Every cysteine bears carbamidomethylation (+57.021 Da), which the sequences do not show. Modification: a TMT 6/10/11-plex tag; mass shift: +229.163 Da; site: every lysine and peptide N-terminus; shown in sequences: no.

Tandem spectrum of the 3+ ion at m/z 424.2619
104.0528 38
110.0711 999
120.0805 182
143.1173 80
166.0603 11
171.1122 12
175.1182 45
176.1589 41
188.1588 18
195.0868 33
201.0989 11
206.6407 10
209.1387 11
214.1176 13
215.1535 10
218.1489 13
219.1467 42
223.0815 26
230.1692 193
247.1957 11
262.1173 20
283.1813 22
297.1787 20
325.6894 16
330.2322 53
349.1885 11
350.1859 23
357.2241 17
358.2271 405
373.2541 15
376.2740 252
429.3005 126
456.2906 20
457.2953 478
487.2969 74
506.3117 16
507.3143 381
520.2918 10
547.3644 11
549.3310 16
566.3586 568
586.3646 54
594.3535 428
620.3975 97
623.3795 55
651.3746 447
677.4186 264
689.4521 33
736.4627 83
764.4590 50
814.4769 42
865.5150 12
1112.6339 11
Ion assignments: 376.2740 is y1, 507.3143 is y2, 620.3975 is y3, 677.4186 is y4, 814.4769 is y5, 358.2271 is b1, 457.2953 is b2, 594.3535 is b3, 651.3746 is b4, 764.4590 is b5, 330.2322 is a1, 429.3005 is a2, 566.3586 is a3, 623.3795 is a4, 736.4627 is a5, 143.1173 is int(GL-CO), 171.1122 is int(GL), 195.0868 is int(HG), 104.0528 is immonium M, 110.0711 is immonium H, 230.1692 is whole tag
Candidate: QVHGLMK - secure, 99%
PTMs: only the fixed ones | Formula: C51[13C]8H101N13[15N]2O13S | Theoretical neutral mass: 1269.7633 Da | Precursor mass error: +0.4 ppm | Share of listed intensity explained: 86% | Cleavages seen: 6 of 6 | Observed mass: 1269.764 Da

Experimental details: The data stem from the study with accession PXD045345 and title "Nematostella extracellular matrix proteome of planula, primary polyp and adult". This sample is of Nematostella vectensis origin. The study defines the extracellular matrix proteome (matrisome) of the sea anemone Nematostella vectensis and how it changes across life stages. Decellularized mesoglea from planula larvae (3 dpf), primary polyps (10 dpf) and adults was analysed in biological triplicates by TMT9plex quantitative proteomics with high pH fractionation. The sample: material: decellularized mesoglea (extracellular matrix). The digestion used trypsin. Data were collected on Q Exactive.